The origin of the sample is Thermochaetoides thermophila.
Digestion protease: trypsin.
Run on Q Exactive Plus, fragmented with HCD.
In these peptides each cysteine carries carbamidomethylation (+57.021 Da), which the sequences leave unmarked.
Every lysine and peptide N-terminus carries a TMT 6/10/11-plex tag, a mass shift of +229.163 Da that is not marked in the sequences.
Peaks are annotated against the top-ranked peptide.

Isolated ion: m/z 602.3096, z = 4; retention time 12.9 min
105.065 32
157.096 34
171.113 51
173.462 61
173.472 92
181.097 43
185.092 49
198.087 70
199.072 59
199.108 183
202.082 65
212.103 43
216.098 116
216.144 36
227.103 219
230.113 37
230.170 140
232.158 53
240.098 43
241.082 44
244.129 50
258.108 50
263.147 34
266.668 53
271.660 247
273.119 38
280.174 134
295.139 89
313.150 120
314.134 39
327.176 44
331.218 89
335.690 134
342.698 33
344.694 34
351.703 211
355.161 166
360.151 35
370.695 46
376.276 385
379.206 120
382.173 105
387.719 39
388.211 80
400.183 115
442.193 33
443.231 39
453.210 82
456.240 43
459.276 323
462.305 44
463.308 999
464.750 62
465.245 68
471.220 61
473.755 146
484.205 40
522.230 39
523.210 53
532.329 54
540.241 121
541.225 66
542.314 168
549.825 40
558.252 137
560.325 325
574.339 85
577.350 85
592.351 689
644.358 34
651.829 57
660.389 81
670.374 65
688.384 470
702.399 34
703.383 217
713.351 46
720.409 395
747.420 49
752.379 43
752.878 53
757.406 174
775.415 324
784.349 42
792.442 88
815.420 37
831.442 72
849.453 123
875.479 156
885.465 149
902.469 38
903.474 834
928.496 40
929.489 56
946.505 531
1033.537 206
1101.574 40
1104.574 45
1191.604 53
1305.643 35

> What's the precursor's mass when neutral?
With 1.00728 as the proton mass, (m/z − 1.00728) × 4 = 2405.209 Da.

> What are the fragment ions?
376.276: y1
463.308: y2
232.158: y2^2
592.351: y3
720.409: y4
849.453: y5
946.505: y6
473.755: y6^2
1033.537: y7
1104.574: y8
1191.604: y9
1305.643: y10
752.379: y12^2
331.218: b1
459.276: b2
560.325: b3
688.384: b4
775.415: b5
903.474: b6
1101.574: b8
574.339: y3-H2O
702.399: y4-H2O
703.383: y4-NH3
351.703: y4-H2O^2
831.442: y5-H2O
928.496: y6-H2O
464.750: y6-H2O^2
465.245: y6-NH3^2
542.314: b3-H2O
670.374: b4-H2O
757.406: b5-H2O
885.465: b6-H2O
532.329: a3
660.389: a4
747.420: a5
875.479: a6
157.096: int SP-CO
171.113: int PT-CO
181.097: int PT-H2O
185.092: int SP
198.087: int QS-H2O
199.108: int PT
202.082: int NS
212.103: int QT-H2O
216.098: int QS
227.103: int PE
230.113: int QT
240.098: int EQ-H2O
258.108: int EQ
273.119: int NSA
295.139: int SQP-H2O
313.150: int SQP
314.134: int SPE
355.161: int PEQ
360.151: int NSAS
400.183: int PTNS
442.193: int SPEQ
471.220: int PTNSA
484.205: int PEQE
558.252: int PTNSAS
230.170: tag ion
752.878: y12^2 iso1

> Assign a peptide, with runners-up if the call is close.
TQTQSQPTNSASPEQESK
Estimated probability: 99%
Competing matches: -